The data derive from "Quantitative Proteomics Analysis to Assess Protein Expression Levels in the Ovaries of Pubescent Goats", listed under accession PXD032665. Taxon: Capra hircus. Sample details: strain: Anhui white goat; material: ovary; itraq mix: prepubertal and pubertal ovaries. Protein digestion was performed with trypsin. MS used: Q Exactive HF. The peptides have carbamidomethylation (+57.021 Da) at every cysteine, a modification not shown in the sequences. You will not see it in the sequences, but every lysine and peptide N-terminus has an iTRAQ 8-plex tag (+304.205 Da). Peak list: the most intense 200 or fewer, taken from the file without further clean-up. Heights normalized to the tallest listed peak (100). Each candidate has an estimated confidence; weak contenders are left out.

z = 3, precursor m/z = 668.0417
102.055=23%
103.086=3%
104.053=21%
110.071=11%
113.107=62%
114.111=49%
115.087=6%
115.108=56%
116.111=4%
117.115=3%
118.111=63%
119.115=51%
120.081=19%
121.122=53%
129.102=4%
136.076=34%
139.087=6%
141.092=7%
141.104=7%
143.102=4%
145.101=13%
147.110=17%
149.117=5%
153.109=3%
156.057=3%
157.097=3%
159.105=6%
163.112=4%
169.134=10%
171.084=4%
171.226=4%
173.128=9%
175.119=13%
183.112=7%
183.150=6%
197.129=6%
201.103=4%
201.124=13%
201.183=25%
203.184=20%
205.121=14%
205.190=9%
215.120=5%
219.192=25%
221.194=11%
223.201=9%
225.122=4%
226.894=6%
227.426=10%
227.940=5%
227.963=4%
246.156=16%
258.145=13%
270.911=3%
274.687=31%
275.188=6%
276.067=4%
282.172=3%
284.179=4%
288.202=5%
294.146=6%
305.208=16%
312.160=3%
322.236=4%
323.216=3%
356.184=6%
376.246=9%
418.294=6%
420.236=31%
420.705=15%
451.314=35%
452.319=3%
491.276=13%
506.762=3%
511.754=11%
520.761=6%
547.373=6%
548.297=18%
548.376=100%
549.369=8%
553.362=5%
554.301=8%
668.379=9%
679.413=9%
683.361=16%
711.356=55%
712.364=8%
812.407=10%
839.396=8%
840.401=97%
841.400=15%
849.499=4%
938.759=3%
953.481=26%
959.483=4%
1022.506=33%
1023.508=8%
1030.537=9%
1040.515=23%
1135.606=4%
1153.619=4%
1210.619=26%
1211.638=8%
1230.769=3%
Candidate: DAGYEISLGLMPK
P(correct): 0.99
PTMs: only the fixed ones; Chemical formula: C76[13C]14H148N20[15N]2O26S; Matched intensity: 67%; Residues whose order the peaks leave open: none
Identified fragments:
y1: 451.314
y2: 548.376
y2++: 274.687
y3: 679.413
y5: 849.499
b1: 420.236
b2: 491.276
b3: 548.297
b4: 711.356
b5: 840.401
b6: 953.481
b7: 1040.515
b8: 1153.619
b9: 1210.619
b7-H2O: 1022.506
b8-H2O: 1135.606
a4: 683.361
a5: 812.407
internal IS-CO: 173.128
internal IS-H2O: 183.112
internal IS: 201.124
internal SLG: 258.145
immonium E: 102.055
immonium M: 104.053
immonium Y: 136.076
reporter: 113.107
reporter: 114.111
reporter: 115.108
reporter: 116.111
reporter: 117.115
reporter: 118.111
reporter: 119.115
reporter: 121.122
y2++ 13C: 275.188
y1 13C: 452.319
b4 13C: 712.364
b5 13C: 841.400
b7-H2O 13C: 1023.508